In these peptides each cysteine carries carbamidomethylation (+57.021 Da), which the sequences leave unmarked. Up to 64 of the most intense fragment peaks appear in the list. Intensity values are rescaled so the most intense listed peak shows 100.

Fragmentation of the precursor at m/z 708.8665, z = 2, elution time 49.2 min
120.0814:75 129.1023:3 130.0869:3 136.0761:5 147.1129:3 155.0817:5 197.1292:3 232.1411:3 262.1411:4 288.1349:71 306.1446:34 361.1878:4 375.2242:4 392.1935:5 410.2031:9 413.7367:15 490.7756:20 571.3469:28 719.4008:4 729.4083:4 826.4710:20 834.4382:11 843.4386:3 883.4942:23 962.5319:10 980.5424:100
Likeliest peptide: ASFMPGPGTPVIDK
Probability: 99%
Mods: none; Calculated mass: 1415.7119 Da; Explained intensity: 92%; Cleavages seen: 9 of 13; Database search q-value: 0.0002; Protein match: Uncharacterized protein (BruAb1_0332, Q57F52); Species: Brucella abortus; Residues the ladder does not order: A1-F3, G8-T9, P10-V11
Marked peaks:
- imm. F, 120.0814
- y_1-H2O, 129.1023
- y_1-NH3, 130.0869
- y_1, 147.1129
- PG internal, 155.0817
- PV internal, 197.1292
- y_2, 262.1411
- b_3-H2O, 288.1349
- b_3, 306.1446
- y_3, 375.2242
- PGPGT internal, 410.2031
- y_8 2+, 413.7367
- y_10 2+, 490.7756
- y_5, 571.3469
- y_7, 729.4083
- y_8, 826.4710
- y_9, 883.4942
- y_10-H2O, 962.5319
- y_10, 980.5424

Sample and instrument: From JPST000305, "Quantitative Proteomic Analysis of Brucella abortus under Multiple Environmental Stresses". The sample derives from Brucella abortus. Conditions of this sample: strain: 104-M; material: cells. Protease for the digest: trypsin. Measured on Q Exactive.